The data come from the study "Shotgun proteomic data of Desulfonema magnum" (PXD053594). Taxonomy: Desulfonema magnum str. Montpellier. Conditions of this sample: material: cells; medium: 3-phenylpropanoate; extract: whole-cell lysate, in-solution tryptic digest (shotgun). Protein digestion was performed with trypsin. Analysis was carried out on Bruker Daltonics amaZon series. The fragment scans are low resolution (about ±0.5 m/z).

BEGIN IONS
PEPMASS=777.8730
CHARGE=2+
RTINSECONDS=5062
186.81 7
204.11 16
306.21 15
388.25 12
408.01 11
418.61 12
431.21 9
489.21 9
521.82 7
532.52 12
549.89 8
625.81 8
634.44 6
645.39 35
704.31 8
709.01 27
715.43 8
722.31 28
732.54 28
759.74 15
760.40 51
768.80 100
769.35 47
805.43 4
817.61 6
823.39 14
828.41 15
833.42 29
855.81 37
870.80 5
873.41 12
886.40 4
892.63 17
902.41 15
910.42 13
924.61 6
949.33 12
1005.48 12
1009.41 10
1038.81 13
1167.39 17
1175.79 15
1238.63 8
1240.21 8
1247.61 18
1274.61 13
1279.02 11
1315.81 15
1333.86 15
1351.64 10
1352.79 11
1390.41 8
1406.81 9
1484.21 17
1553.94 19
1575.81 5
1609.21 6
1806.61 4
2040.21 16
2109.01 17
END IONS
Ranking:
- GYDTLTATSGAEALGK | firm
Modified residues: none
Mass error: -16.6 ppm
Bond coverage: 7 of 15
Source protein: Two component system response regulator (dnm_056160, A0A975BR56)
Taxon: Desulfonema magnum
Stretches of unproven order: G1-L5, T6-A7, G10-E12, G15-K16
Identified fragments: 204.11 (y2 +GK); 388.25 (y4 +AL); 645.39 (y7 +GAE); 732.54 (y8 +S); 833.42 (y9 +T); 1005.48 (y11 +TA); 722.31 (b7); 823.39 (b8 +T); 910.42 (b9 +S); 1167.39 (b12 +GAE); 1238.63 (b13 +A); 1351.64 (b14 +L); 715.43 (y8-NH3); 886.40 (y10-H2O); 704.31 (b7-H2O); 805.43 (b8-H2O); 949.33 (b10-H2O); 768.80 (prec-H2O²⁺)